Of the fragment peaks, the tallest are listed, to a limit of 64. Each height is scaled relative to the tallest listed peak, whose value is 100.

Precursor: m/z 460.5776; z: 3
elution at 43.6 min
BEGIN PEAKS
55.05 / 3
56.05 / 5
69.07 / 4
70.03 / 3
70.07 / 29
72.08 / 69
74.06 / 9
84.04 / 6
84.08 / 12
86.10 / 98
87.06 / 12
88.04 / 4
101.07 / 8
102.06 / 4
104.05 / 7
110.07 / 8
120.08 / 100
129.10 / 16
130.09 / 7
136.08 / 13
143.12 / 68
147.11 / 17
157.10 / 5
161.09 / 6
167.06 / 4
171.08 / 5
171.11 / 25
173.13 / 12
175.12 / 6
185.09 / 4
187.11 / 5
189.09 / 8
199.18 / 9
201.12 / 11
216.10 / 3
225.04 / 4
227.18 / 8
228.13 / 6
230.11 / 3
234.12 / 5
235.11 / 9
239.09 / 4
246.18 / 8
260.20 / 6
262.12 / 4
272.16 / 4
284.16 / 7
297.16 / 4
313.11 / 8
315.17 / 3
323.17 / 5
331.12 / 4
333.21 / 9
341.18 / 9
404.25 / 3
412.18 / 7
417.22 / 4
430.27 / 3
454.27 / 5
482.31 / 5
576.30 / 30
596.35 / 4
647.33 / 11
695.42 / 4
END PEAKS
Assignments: [(147.11, "y1 +K"), (74.06, "y1^2"), (246.18, "y2 +V"), (333.21, "y3 +S"), (404.25, "y4 +A"), (576.30, "y6 +N[Deamidated]G"), (647.33, "y7 +A"), (171.11, "b2 +AV"), (272.16, "b3 +T"), (129.10, "y1-H2O"), (130.09, "y1-NH3"), (315.17, "y7-H2O^2"), (341.18, "b4-H2O"), (454.27, "b5-H2O"), (143.12, "a2"), (161.09, "internal-TS-CO"), (171.08, "internal-TS-H2O"), (173.13, "internal-VT-CO"), (187.11, "internal-SV"), (189.09, "internal-TS"), (201.12, "internal-VT"), (216.10, "internal-GAS"), (228.13, "internal-IN"), (234.12, "internal-NF-CO"), (262.12, "internal-NF"), (331.12, "internal-N[Deamidated]GAS"), (72.08, "imm(V)"), (84.08, "imm(K-NH3)"), (86.10, "imm(L/I)"), (87.06, "imm(N)"), (120.08, "imm(F)")]
Match: AVTSINFAN[Deamidated]GASVK
Probability: 0.98
Chemical formula: C60H98N16O21
Theoretical neutral mass: 1378.7092 Da
Error: +1.2 ppm
Bonds covered: 8 of 13
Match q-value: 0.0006
Species: Fructobacillus tropaeoli
Neutral mass: 1378.711 Da
Order taken from the database: A1-V2, S4-F7, N9-G10

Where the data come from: The specimen is from Fructobacillus tropaeoli. Conditions of this sample: strain: CRL 2034; material: cell-free extract; medium: MRSf; time: 24 h growth; extract: size-exclusion chromatography selenium peak fraction, trypsin digest. For digestion, trypsin was used. MS instrument: Q Exactive HF | fragmentation: HCD.